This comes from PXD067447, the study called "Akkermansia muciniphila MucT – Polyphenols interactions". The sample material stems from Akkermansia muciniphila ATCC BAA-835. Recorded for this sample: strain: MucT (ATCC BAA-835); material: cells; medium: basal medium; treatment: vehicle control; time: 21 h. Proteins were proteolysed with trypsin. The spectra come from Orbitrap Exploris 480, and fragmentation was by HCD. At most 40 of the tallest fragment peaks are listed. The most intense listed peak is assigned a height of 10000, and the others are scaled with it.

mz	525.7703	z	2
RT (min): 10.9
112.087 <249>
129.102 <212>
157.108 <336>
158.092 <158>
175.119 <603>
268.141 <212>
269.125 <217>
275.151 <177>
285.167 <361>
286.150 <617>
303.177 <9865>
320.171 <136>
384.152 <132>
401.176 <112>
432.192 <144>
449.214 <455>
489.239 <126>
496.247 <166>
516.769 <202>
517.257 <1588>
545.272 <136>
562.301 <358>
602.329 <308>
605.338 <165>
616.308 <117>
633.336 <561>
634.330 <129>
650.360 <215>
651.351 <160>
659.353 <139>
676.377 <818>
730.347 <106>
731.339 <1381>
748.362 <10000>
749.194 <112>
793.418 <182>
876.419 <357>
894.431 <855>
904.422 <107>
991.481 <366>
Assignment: RYELADQR - 0.99
Mods: none
Intensity explained: 90%
Bonds covered: 7 of 7
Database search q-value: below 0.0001
Source protein: Methylmalonyl-CoA mutase (Amuc_1984, B2UNS9)
Protein positions: 439-446
Organism: Akkermansia muciniphila
Observed mass: 1049.526 Da
Order not shown by the fragments: none
Marked peaks: 112.087: imm R-NH3, 157.108: y1-H2O, 158.092: y1-NH3, 175.119: y1, 285.167: y2-H2O, 286.150: y2-NH3, 303.177: y2, 320.171: b2, 401.176: y3-NH3, 432.192: b3-NH3, 449.214: b3, 489.239: y4, 516.769: precursor-H2O++, 517.257: precursor-NH3++, 545.272: b4-NH3, 562.301: b4, 602.329: y5, 605.338: a5, 616.308: b5-NH3, 633.336: b5, 730.347: b6-H2O, 731.339: b6-NH3, 748.362: b6, 876.419: b7, 894.431: y7